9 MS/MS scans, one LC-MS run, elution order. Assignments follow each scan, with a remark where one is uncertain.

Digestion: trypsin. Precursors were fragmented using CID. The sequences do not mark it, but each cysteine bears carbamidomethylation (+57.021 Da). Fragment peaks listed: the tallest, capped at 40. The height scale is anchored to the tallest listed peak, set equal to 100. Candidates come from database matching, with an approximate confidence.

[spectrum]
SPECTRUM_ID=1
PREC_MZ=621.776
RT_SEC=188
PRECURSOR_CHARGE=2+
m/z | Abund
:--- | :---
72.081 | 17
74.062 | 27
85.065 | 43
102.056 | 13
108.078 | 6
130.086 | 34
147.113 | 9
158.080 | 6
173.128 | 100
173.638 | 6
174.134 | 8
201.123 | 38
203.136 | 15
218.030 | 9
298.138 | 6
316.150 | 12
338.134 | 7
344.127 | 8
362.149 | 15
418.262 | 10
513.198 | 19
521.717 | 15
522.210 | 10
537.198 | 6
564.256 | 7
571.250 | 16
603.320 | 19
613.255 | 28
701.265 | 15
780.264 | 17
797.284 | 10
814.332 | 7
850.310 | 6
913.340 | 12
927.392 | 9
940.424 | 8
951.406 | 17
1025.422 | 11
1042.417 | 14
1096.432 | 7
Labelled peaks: 173.128 = a2, 201.123 = b2, 130.086 = y1-17, 613.255 = p-17^2+, 513.198 = y8-17^2+, 72.081 = imm(V), 571.250 = y9^2+, 521.717 = y8^2+, 1042.417 = y8, 316.150 = b3, 797.284 = y6-17, 147.113 = y1, 927.392 = y7, 1096.432 = b9, 298.138 = y2
Candidate: TVDLNNCQEK and a sodium ion in place of a proton (+21.982 Da), position not fixed by the fragments (prob. 90%)
Observed mass: 1241.537 Da

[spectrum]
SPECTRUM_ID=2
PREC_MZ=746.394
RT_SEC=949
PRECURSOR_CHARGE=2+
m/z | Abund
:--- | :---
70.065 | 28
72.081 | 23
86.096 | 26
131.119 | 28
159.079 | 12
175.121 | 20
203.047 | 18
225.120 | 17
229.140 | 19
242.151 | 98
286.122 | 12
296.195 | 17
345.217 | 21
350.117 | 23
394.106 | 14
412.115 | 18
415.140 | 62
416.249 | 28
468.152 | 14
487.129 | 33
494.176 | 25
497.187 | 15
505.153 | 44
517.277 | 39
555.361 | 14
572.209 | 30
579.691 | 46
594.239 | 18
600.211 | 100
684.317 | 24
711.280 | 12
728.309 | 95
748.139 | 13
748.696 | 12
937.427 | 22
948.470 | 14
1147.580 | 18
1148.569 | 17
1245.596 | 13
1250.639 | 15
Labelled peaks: 242.151 = b2, 416.249 = y4, 70.065 = imm(P), 86.096 = imm(L/I), 72.081 = imm(V), 937.427 = y9, 345.217 = y3, 1147.580 = b11, 225.120 = b2-17, 1250.639 = y12, 555.361 = b5, 948.470 = b9
Candidate: IQVTIQAGDQAPTK with a sodium ion in place of a proton (+21.982 Da); the site is not settled (prob. 25%); something else (prob. 75%)
Observed mass: 1490.773 Da

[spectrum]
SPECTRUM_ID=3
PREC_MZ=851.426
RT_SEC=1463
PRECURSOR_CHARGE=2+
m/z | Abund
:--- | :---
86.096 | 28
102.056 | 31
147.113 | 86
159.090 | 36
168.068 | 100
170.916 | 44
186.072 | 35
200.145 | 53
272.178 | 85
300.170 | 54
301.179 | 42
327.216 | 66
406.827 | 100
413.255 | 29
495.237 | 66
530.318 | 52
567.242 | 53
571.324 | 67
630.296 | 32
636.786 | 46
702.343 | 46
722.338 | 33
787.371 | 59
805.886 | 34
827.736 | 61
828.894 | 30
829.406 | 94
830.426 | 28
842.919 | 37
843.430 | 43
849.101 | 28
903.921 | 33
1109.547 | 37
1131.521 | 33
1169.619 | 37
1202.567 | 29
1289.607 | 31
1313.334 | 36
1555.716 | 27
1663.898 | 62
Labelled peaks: 147.113 = y1, 272.178 = a2, 571.324 = b5, 300.170 = b2, 636.786 = y13-17^2+, 842.919 = p-17^2+, 159.090 = imm(W), 1131.521 = y11, 1289.607 = y13, 413.255 = b3, 1202.567 = y12, 86.096 = imm(L/I), 1555.716 = b15
Candidate: WLLSAVSASGTTETLK, carrying a calcium ion in place of two protons (+37.947 Da) at an undetermined site (prob. 40%); something else (prob. 60%)
Observed mass: 1700.837 Da

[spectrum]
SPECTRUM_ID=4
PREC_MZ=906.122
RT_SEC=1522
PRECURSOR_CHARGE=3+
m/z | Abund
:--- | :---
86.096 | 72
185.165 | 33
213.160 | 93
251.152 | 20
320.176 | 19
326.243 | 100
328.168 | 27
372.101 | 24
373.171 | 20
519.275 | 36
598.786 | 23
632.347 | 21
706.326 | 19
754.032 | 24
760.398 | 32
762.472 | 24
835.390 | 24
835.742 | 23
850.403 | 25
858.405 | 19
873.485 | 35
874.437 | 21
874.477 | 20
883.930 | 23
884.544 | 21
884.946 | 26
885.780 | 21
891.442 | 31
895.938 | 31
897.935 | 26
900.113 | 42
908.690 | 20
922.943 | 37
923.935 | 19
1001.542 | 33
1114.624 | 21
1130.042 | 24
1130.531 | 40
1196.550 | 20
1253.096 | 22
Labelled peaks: 326.243 = b3, 213.160 = b2, 86.096 = imm(L/I), 900.113 = p-18^3+, 1130.531 = y20^2+, 873.485 = y8, 1001.542 = y9, 185.165 = a2, 760.398 = y7, 328.168 = int. MPV, 1114.624 = y10, 858.405 = b15^2+
Candidate: IVLMPVH(ox)TDADIDKIQLEIQAGSR + a calcium ion in place of two protons (+37.947 Da) (site open) (prob. 15%); IVLM(ox)PVHTDADIDKIQLEIQAGSR plus a calcium ion in place of two protons (+37.947 Da), site not determined (prob. 15%); IVLMP(ox)VHTDADIDKIQLEIQAGSR with a calcium ion in place of two protons (+37.947 Da) (unlocalised) (prob. 10%); something else (prob. 60%)
These differ only in where the modification sits.
Observed mass: 2715.344 Da

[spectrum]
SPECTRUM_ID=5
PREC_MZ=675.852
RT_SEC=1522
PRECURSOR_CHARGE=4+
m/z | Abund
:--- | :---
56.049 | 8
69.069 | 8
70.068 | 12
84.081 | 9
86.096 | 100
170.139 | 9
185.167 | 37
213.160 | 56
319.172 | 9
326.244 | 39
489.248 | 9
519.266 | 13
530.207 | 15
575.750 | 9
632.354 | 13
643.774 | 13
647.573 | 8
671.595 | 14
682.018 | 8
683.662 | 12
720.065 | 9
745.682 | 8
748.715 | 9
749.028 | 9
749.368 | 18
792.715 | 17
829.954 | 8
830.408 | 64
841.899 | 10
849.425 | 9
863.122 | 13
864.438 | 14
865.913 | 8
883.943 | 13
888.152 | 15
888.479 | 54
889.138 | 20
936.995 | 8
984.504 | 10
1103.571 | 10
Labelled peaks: -
Candidate: unassigned
Observed mass: 2699.379 Da

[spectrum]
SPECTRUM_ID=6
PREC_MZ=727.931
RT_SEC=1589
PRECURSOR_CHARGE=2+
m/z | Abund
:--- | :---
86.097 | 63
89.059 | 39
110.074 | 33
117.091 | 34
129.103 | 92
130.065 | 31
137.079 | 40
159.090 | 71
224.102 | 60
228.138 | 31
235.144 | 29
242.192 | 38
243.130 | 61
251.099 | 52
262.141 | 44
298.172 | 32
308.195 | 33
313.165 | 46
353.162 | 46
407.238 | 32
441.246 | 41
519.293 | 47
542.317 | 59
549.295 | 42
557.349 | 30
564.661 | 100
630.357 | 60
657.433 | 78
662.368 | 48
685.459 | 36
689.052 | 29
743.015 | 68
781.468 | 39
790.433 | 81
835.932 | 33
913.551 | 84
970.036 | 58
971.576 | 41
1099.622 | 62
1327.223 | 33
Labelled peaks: 129.103 = y1-18, 913.551 = y8, 159.090 = imm(W), 86.097 = imm(L/I), 1099.622 = y9, 630.357 = y5, 542.317 = b4
Candidate: KVQWGIIPSWIK (prob. 55%); something else (prob. 45%)
Observed mass: 1453.847 Da

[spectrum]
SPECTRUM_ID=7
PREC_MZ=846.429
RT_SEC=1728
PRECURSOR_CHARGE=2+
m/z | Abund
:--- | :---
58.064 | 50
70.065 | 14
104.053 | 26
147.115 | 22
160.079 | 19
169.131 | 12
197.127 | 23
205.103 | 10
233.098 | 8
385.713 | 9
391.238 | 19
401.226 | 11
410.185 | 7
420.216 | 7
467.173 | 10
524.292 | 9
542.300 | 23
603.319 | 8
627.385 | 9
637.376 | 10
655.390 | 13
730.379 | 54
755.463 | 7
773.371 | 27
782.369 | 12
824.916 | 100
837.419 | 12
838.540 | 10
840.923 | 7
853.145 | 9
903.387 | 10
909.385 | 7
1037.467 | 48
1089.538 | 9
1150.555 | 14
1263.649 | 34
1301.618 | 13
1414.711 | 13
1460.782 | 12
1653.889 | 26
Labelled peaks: -
Candidate: no peptide assigned
Observed mass: 1690.843 Da

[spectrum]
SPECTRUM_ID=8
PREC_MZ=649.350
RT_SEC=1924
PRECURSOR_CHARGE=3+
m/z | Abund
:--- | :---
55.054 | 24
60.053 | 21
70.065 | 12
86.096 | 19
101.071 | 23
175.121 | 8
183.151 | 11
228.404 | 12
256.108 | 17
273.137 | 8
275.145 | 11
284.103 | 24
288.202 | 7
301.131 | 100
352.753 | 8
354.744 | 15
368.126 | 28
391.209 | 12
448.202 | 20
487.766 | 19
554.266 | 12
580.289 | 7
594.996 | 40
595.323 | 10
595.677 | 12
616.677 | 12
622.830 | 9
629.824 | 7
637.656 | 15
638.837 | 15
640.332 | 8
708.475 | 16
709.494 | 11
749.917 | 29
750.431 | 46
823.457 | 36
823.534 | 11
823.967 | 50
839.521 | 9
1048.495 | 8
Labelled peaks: 301.131 = b2, 823.967 = y14^2+ M+1, 594.996 = y15^3+, 823.457 = y14^2+, 749.917 = y13^2+, 101.071 = imm(Q), 448.202 = b3, 86.096 = imm(L/I), 708.475 = y6, 354.744 = y6^2+, 554.266 = b9^2+, 70.065 = imm(P), 839.521 = y7, 175.121 = y1, 273.137 = a2, 288.202 = y2
Candidate: YHFPEGLLQMPIPLIR, carrying a sodium ion in place of a proton (+21.982 Da) at an undetermined site (prob. 40%); something else (prob. 60%)
Observed mass: 1945.028 Da

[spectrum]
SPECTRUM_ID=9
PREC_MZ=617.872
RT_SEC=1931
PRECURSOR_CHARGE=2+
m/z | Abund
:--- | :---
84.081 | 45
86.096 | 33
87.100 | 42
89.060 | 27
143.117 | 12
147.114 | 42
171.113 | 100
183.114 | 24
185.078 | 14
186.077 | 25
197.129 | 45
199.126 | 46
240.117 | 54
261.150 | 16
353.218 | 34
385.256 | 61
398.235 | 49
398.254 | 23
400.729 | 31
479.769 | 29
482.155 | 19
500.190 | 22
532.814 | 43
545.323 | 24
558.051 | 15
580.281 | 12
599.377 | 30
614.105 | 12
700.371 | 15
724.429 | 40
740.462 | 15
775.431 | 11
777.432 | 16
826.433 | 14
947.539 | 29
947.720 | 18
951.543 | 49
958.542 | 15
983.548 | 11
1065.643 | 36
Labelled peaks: 171.113 = b2, 951.543 = y8, 398.235 = b4, 84.081 = imm(K-17), 532.814 = y9^2+, 147.114 = y1, 724.429 = y6, 86.096 = imm(L/I), 143.117 = a2, 775.431 = b7
Candidate: GILNILELSLK with a sodium ion in place of a proton (+21.982 Da) (unlocalised) (prob. 90%)
Observed mass: 1233.729 Da